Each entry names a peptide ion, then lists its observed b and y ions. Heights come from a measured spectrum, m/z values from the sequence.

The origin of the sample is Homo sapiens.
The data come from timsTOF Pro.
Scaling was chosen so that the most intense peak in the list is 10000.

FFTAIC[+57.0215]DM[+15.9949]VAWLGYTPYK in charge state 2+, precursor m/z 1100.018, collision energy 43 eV
[396.1918:9902] [b3]
[407.2289:9419] [y3]
[467.2289:9609] [b4]
[508.2766:8643] [y4]
[580.3130:874] [b5]
[728.3614:3496] [y6]
[841.4454:6309] [y7]
[855.3705:5435] [b7]
[1027.5248:10000] [y8]
[1101.4744:9321] [b9]
[1172.5115:4854] [b10]
[1197.6302:3496] [y10]

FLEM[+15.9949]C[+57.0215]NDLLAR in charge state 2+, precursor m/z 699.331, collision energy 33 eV
[246.1561:3447] [y2]
[261.1598:4165] [b2]
[359.2401:2423] [y3]
[390.2024:10000] [b3]
[472.3242:3857] [y4]
[537.2377:3550] [b4]
[587.3511:2150] [y5]
[697.2684:2729] [b5]
[701.3940:6006] [y6]
[861.4247:3105] [y7]
[926.3383:3071] [b7]
[1008.4601:3413] [y8]
[1039.4224:1194] [b8]
[1137.5027:3789] [y9]
[1223.5435:3823] [b10]
[1250.5868:1912] [y10]

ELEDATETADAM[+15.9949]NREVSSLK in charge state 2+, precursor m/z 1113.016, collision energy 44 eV
[434.2609:10000] [y4]
[533.3293:5605] [y5]
[558.2406:9067] [b5]
[1075.4426:4580] [b10]
[1150.5885:7661] [y10]
[1437.7002:6914] [y13]

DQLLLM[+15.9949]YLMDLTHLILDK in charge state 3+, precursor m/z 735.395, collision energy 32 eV
[262.1397:10000] [y2]
[470.2609:9165] [b4]
[839.4985:833] [y7]
[867.9621:8242] [y14^2+]
[1198.6500:4353] [y10]

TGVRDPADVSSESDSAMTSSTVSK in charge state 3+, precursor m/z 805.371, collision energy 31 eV
[499.7448:4214] [y10^2+]
[499.7487:10000] [b10^2+]
[521.2930:2441] [y5]
[697.3628:3479] [b7]
[708.8116:3210] [y14^2+]
[709.3727:2207] [y7]
[752.3276:2408] [y15^2+]
[787.8501:2976] [b16^2+]
[812.3897:1104] [b8]
[840.4131:703] [y8]
[903.8942:4482] [b18^2+]
[911.4503:1639] [y9]
[998.4902:2576] [b10]

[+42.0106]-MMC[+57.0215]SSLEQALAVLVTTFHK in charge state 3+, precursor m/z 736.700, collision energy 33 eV
[305.0988:5151] [b2]
[431.2401:10000] [y3]
[532.2878:2837] [y4]
[633.3355:5371] [y5]
[732.4039:6343] [y6]
[845.4880:3657] [y7]
[872.4856:6118] [y16^2+]
[944.5564:1940] [y8]
[952.5009:6118] [y17^2+]
[1015.5935:5972] [y9]
[1128.6776:3508] [y10]
[1327.7732:4180] [y12]

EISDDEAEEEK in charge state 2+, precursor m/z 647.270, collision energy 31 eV
[330.1660:4082] [b3]
[405.1980:4260] [y3]
[534.2406:5205] [y4]
[560.2198:4023] [b5]
[605.2777:5977] [y5]
[734.3203:4912] [y6]
[849.3472:9468] [y7]
[964.3742:6035] [y8]
[1051.4062:10000] [y9]
[1147.4274:1775] [b10]
[1164.4902:4143] [y10]

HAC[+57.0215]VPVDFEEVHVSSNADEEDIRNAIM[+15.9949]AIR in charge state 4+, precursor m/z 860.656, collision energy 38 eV
[468.2024:6431] [b4]
[659.3508:6040] [y11^2+]
[710.8193:3376] [b12^2+]
[723.8721:10000] [y12^2+]
[760.3536:4221] [b13^2+]
[779.3505:3311] [b7]
[781.3856:8247] [y13^2+]
[816.9041:4741] [y14^2+]
[873.9256:4417] [y15^2+]
[960.5408:3247] [y8]
[960.9576:9351] [y17^2+]
[997.4391:714] [b18^2+]
[1010.4918:5000] [y18^2+]
[1128.5555:1559] [y20^2+]
[1183.9951:5781] [b21^2+]
[1184.5040:4092] [b10]
[1257.5981:6299] [y22^2+]

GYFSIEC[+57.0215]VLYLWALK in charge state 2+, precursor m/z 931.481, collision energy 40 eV
[331.2340:7788] [y3]
[368.1605:7368] [b3]
[517.3133:6738] [y4]
[630.3973:8843] [y5]
[697.3192:6104] [b6]
[793.4607:6104] [y6]
[906.5447:5054] [y7]
[1294.6864:4631] [y10]
[1407.7705:10000] [y11]

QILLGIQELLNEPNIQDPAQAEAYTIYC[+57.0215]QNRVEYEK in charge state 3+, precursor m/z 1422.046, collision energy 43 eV
[276.1554:10000] [y2]
[883.4144:9038] [y13^2+]
[1121.6929:7788] [b10]
[1364.7784:6440] [b12]

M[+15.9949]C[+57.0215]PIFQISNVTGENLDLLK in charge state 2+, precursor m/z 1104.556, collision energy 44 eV
[518.2101:3928] [b4]
[601.3920:6855] [y5]
[665.2786:10000] [b5]
[715.4349:4500] [y6]
[793.3372:5215] [b6]
[844.4775:4856] [y7]
[1002.5466:4143] [y9]
[1101.6150:1357] [y10]
[1302.6899:3142] [y12]
[1307.6123:1500] [b11]